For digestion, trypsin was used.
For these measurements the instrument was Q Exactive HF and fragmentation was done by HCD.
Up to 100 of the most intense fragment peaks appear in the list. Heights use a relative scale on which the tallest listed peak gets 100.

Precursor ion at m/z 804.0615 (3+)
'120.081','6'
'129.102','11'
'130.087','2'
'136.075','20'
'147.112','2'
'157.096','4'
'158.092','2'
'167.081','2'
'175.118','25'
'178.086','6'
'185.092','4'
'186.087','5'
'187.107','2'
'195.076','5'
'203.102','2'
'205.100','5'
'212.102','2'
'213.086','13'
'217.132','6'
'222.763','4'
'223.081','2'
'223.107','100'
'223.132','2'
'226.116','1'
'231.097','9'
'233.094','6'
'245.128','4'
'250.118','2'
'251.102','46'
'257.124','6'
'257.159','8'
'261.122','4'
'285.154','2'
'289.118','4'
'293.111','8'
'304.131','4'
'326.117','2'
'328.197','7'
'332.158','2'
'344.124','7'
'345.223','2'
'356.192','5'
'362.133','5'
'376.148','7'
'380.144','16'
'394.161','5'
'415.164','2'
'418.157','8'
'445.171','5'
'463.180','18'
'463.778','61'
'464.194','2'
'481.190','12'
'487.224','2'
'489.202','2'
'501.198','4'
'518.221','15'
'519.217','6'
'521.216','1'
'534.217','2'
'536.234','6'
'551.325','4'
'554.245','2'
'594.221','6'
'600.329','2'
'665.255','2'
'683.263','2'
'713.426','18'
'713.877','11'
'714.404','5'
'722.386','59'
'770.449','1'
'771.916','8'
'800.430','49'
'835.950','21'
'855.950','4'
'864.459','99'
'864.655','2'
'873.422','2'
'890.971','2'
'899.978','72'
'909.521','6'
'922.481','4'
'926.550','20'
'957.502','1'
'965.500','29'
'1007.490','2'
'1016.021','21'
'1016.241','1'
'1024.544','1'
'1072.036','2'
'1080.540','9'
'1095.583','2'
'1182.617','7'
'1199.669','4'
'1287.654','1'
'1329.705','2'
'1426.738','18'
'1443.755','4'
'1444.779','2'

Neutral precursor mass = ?
2409.163 Da, the result of (m/z minus 1.00728) times 3.

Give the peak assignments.
* 175.118 = y1+
* 345.223 = y3+
* 713.426 = y7+
* 926.550 = y9+
* 463.778 = y9++
* 600.329 = y12++
* 1443.755 = y14+
* 722.386 = y14++
* 771.916 = y15++
* 800.430 = y16++
* 835.950 = y17++
* 864.459 = y18++
* 899.978 = y19++
* 965.500 = y20++
* 1016.021 = y21++
* 1080.540 = y22++
* 251.102 = b2+
* 380.144 = b3+
* 481.190 = b4+
* 683.263 = b6+
* 158.092 = y1-NH3+
* 328.197 = y3-NH3+
* 909.521 = y9-NH3+
* 1024.544 = y10-NH3+
* 1095.583 = y11-NH3+
* 1182.617 = y12-NH3+
* 1426.738 = y14-NH3+
* 713.877 = y14-NH3++
* 855.950 = y18-NH3++
* 890.971 = y19-H2O++
* 1072.036 = y22-NH3++
* 233.094 = b2-H2O+
* 362.133 = b3-H2O+
* 463.180 = b4-H2O+
* 594.221 = b5-H2O+
* 665.255 = b6-H2O+
* 223.107 = a2+
* 129.102 = GV-CO internal
* 157.096 = GV internal
* 186.087 = GAG internal
* 203.102 = ET-CO internal
* 213.086 = ET-H2O internal
* 217.132 = PF-CO internal
* 231.097 = ET internal
* 245.128 = PF internal
* 257.124 = AGAG internal
* 285.154 = GAGV internal
* 293.111 = YE internal
* 304.131 = TMA internal
* 332.158 = PFS internal
* 376.148 = YET-H2O internal
* 394.161 = YET internal
* 518.221 = PFSAN(deam) internal
* 120.081 = immonium F
* 136.075 = immonium Y

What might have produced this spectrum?
SYETMAGAGVPFSAN(deam)GRPLASGIR
Reliability: 99%
Other contenders: -

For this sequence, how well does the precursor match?
The error is -5.0 ppm, given a calculated m/z of 804.0655.

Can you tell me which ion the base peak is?
For m/z 223.107, the assignment is a2+: the first 2 residues (SY), charge 1+, minus CO.

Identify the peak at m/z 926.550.
At m/z 926.550 the ion is y9+, which denotes the last 9 residues (GRPLASGIR), charge 1+.